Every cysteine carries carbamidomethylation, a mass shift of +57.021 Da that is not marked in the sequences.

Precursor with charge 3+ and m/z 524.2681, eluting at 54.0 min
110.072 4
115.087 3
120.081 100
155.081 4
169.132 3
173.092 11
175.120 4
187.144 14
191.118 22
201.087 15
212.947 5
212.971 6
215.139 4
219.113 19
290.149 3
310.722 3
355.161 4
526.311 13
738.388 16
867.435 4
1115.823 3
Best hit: FAAEATIEPDHITR (90%)
Modified residues: none
Calculated mass: 1569.7787 Da
Mass error: +2.4 ppm
Intensity explained: 90%
Stretches of unproven order: F1-A2, E4-I7, P9-D10, H11-T13
Marked peaks: 120.081 = imm(F), 191.118 = a2, 219.113 = b2, 738.388 = y6, 201.087 = internal AE, 187.144 = internal TI-CO, 526.311 = y4, 173.092 = internal AT, 867.435 = y7, 110.072 = imm(H), 175.120 = y1, 155.081 = internal AT-H2O, 215.139 = internal TI, 290.149 = b3

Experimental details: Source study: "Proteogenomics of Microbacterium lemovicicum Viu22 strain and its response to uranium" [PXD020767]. Species of origin: Microbacterium sp. LEw-1055. Sample conditions: strain: Viu22. Protease: trypsin. Instrument | Q Exactive HF.